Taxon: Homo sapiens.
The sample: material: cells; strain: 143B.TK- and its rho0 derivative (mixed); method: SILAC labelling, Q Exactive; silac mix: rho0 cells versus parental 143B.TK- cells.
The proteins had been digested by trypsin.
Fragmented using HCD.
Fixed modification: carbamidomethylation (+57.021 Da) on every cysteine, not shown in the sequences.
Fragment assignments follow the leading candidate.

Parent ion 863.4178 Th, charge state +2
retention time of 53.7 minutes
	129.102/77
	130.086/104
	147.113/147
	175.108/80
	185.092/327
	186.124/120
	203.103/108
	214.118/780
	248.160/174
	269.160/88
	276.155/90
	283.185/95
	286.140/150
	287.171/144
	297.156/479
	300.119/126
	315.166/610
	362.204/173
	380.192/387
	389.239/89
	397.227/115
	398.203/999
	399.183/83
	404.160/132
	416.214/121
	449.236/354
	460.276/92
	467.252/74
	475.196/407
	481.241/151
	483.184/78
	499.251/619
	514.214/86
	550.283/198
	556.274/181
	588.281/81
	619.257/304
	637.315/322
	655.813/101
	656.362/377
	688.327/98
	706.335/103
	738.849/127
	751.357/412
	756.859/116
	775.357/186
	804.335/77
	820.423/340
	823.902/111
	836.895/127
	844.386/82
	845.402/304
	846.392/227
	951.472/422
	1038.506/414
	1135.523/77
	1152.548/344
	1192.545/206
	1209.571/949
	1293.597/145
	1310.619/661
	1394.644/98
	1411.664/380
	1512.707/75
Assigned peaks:
* 147.113 = y1
* 248.160 = y2
* 362.204 = y3
* 449.236 = y4
* 550.283 = y5
* 637.315 = y6
* 751.357 = y7
* 951.472 = y9
* 1038.506 = y10
* 1152.548 = y11
* 1209.571 = y12
* 1310.619 = y13
* 655.813 = y13++
* 1411.664 = y14
* 706.335 = y14++
* 1512.707 = y15
* 756.859 = y15++
* 214.118 = b2
* 315.166 = b3
* 416.214 = b4
* 688.327 = b7
* 775.357 = b8
* 129.102 = y1-H2O
* 130.086 = y1-NH3
* 1135.523 = y11-NH3
* 1192.545 = y12-NH3
* 1293.597 = y13-NH3
* 1394.644 = y14-NH3
* 297.156 = b3-H2O
* 398.203 = b4-H2O
* 499.251 = b5-H2O
* 556.274 = b6-H2O
* 844.386 = b9-H2O
* 186.124 = a2
* 287.171 = a3
* 175.108 = internal-TT-CO
* 185.092 = internal-TT-H2O
* 203.103 = internal-TT
First choice: [Carbamyl]-GLTTTGNSSLNSTSNTK, probability 99%
Elemental formula: C67H116N22O31 | Calculated mass: 1724.8177 Da | Bonds covered: 14 of 16 | Protein: Zinc finger RNA-binding protein (ZFR, Q96KR1)